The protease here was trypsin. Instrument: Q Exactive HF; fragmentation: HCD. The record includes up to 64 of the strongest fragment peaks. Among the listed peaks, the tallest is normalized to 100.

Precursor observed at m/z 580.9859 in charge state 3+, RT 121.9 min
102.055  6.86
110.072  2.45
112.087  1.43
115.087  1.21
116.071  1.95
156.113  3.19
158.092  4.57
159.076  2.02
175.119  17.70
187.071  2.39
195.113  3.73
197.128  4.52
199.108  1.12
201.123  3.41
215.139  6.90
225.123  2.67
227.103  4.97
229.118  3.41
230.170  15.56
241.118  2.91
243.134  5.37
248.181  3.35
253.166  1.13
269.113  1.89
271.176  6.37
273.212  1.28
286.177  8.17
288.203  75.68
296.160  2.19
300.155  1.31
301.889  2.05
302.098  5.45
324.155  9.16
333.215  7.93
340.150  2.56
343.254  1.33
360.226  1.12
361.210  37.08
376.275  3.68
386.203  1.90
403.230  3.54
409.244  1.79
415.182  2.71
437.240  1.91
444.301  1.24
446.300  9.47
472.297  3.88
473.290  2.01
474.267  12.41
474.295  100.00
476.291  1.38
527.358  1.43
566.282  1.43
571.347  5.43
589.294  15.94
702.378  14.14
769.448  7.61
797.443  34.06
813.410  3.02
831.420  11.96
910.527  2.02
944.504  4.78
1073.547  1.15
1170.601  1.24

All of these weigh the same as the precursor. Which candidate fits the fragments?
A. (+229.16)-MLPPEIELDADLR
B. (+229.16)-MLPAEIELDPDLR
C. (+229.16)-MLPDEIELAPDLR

A, sequence (+229.16)-MLPPEIELDADLR.

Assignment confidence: 99%
Ion assignments: 474.295 b2; 288.203 y2; 361.210 b1; 797.443 b5; 175.119 y1; 589.294 y5; 230.170 intact tag; 702.378 y6; 474.267 y4; 831.420 y7; 446.300 a2; 324.155 internal PPE; 333.215 a1; 769.448 a5; 215.139 internal EI-CO; 102.055 Imm-E; 271.176 y2-NH3; 302.098 internal DAD; 571.347 b3; 243.134 internal EI; 227.103 internal PE; 944.504 y8; 158.092 y1-NH3; 195.113 internal PP; 403.230 y3; 201.123 internal LD-CO; 229.118 internal LD; 813.410 y7-H2O; 415.182 internal LDAD; 225.123 internal EI-H2O; 187.071 internal DA; 910.527 b6; 159.076 internal DA-CO; 437.240 internal LPPE; 386.203 y3-NH3; 566.282 internal PPEIE; 112.087 Imm-R-NH3; 300.155 internal LDA; 1170.601 y10; 1073.547 y9; 199.108 internal PE-CO